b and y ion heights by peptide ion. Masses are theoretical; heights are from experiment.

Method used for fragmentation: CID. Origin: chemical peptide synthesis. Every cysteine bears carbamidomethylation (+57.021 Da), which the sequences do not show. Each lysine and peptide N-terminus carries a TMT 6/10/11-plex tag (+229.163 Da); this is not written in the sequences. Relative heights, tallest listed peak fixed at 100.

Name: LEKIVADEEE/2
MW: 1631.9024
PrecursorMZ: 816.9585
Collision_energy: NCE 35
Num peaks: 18
343.254 4 b1+
472.297 12 b2+
521.173 24 y4+
556.876 16 b6++
581.314 1 y8++
592.210 1 y5+
614.389 100 b7++
645.835 3 y9++
678.911 30 b8++
691.278 1 y6+
743.432 47 b9++
829.555 2 b3+
942.639 3 b4+
1041.707 5 b5+
1112.744 3 b6+
1161.620 4 y8+
1227.771 2 b7+
1290.663 3 y9+

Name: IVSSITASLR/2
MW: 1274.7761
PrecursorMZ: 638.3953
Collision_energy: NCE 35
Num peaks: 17
288.203 2 y2+
343.254 42 b1+
375.235 2 y3+
442.323 33 b2+
446.272 4 y4+
529.355 13 b3+
547.320 9 y5+
616.387 39 b4+
660.404 7 y6+
729.471 24 b5+
747.436 15 y7+
830.518 17 b6+
834.468 54 y8+
901.556 12 b7+
933.536 100 y9+
988.588 20 b8+
1101.672 5 b9+

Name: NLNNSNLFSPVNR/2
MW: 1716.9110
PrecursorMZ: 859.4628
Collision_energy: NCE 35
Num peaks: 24
289.162 6 y2+
344.213 54 b1+
457.297 43 b2+
473.759 6 y8++
485.283 74 y4+
571.340 43 b3+
572.315 100 y5+
574.296 3 y10++
685.383 46 b4+
687.860 3 y12++
719.383 57 y6+
772.415 29 b5+
832.468 29 y7+
886.458 57 b6+
946.510 20 y8+
999.542 69 b7+
1033.542 31 y9+
1146.610 100 b8+
1147.585 91 y10+
1233.642 94 b9+
1261.628 63 y11+
1374.712 49 y12+
1429.764 14 b11+
1543.807 49 b12+

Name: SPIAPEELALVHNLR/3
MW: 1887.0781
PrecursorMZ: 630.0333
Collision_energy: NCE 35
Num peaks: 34
270.156 7 y4++
288.203 4 y2+
317.202 3 b1+
319.690 7 y5++
376.232 17 y6++
402.246 25 y3+
411.751 14 y7++
414.255 2 b2+
468.293 16 y8++
527.339 14 b3+
532.814 12 y9++
539.305 79 y4+
597.336 11 y10++
598.376 100 b4+
638.373 55 y5+
645.862 18 y11++
681.380 5 y12++
695.429 1 b5+
743.927 20 b12++
751.457 51 y6+
786.449 13 y14++
800.948 11 b13++
822.494 42 y7+
824.472 12 b6+
857.490 12 b14++
935.578 9 y8+
953.514 43 b7+
1064.621 4 y9+
1066.598 6 b8+
1137.635 11 b9+
1193.664 1 y10+
1250.719 3 b10+
1290.716 1 y11+
1349.788 3 b11+

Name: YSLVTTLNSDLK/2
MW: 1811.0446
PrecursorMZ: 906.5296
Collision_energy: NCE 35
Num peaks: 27
376.276 46 y1+
393.234 17 b1+
480.266 26 b2+
489.360 100 y2+
510.300 1 y7++
560.824 4 y8++
593.350 56 b3+
604.387 10 y3+
610.358 2 y9++
666.900 2 y10++
691.419 26 y4+
692.418 79 b4+
710.416 2 y11++
793.466 33 b5+
805.462 50 y5+
894.513 13 b6+
918.546 21 y6+
1007.597 14 b7+
1019.593 40 y7+
1120.641 84 y8+
1121.640 64 b8+
1208.672 5 b9+
1219.710 33 y9+
1323.699 66 b10+
1332.794 11 y10+
1419.826 28 y11+
1436.783 16 b11+